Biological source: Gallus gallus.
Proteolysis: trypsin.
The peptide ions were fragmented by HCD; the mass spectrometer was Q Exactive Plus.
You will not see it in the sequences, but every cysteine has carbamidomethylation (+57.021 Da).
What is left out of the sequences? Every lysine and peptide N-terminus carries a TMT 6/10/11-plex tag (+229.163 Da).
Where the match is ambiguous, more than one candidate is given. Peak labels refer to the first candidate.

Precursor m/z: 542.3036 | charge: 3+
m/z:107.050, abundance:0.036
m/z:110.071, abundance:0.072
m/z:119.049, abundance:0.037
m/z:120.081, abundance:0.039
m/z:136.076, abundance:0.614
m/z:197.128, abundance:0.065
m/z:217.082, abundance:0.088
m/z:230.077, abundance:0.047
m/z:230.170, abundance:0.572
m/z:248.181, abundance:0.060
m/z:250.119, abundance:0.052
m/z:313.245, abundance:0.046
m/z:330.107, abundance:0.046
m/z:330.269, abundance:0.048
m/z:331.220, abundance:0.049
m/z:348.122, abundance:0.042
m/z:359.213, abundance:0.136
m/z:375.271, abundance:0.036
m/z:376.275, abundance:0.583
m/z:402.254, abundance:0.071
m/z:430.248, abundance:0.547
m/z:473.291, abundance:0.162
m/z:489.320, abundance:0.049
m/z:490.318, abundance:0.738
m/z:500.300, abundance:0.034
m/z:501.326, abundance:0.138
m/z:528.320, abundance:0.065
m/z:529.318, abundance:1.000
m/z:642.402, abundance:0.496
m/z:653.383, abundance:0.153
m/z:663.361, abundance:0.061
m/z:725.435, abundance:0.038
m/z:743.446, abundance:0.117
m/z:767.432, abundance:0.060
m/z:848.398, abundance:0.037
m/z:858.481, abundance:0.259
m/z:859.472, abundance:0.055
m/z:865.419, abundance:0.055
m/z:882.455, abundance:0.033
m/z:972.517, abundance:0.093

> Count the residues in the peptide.
Its length is 10 residues.

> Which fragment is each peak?
376.275 y(1) +K, 490.318 y(2) +N, 653.383 y(3) +Y, 767.432 y(4) +N, 882.455 y(5) +D, 359.213 b(1) +E, 430.248 b(2) +A, 529.318 b(3) +V, 642.402 b(4) +L, 743.446 b(5) +T, 858.481 b(6) +D, 972.517 b(7) +N, 473.291 y(2)-NH3, 865.419 y(5)-NH3, 725.435 b(5)-H2O, 331.220 a(1), 402.254 a(2), 501.326 a(3), 217.082 internal TD, 230.077 internal DN, 136.076 immonium Y, 230.170 cleaved tag

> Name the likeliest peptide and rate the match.
1. EAVLTDNYNK	99%

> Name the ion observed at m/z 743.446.
What appears at m/z 743.446 is b(5), namely the first 5 residues (EAVLT), charge 1+.